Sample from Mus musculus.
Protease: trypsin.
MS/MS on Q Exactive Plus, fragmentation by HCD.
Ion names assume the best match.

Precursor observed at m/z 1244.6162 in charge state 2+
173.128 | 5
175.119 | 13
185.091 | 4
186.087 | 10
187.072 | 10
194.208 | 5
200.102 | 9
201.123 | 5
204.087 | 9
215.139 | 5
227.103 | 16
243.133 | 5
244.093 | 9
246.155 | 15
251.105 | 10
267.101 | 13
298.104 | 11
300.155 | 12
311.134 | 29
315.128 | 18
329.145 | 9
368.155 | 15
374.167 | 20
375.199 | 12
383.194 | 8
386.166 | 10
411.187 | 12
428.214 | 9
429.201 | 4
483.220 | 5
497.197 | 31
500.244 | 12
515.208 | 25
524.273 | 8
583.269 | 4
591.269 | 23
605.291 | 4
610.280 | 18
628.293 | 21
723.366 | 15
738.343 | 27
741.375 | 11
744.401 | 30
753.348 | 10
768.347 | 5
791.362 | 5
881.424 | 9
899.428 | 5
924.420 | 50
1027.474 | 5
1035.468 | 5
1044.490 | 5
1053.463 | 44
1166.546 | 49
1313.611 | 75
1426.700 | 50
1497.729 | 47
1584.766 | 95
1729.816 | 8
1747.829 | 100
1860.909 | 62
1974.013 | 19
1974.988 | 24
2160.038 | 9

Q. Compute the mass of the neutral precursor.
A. By the relation M = (m/z − 1.00728) × 2, M is 2487.218 Da.

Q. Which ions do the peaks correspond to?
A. 1747.829: y14; 1584.766: y13; 1313.611: y10; 1860.909: y15; 1426.700: y11; 924.420: y7; 1166.546: y9; 1497.729: y12; 1053.463: y8; 497.197: b5-H2O; 311.134: b3-H2O; 738.343: y6; 515.208: b5; 591.269: y5; 628.293: b6; 1974.013: y16; 610.280: b6-H2O; 315.128: QGE internal; 246.155: y2; 723.366: b7-H2O; 368.155: b4-H2O; 175.119: y1; 300.155: GEI internal; 375.199: y3; 741.375: b7; 386.166: b4; 187.072: GE internal; 186.087: QG internal; 2160.038: y18; 428.214: QGEI internal; 329.145: b3; 200.102: AQ internal; 1729.816: y14-H2O; 1044.490: b10-H2O; 215.139: EI-CO internal; 243.133: EI internal

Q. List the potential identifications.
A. EAQGEILYSALFLEWFSEEAR
Match confidence: 90%
Not ruled out: none close

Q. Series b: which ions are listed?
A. b3, b4, b5, b6 and b7.

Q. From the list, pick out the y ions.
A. y1, y2, y3, y5, y6, y7, y8, y9, y10, y11, y12, y13, y14, y15, y16 and y18.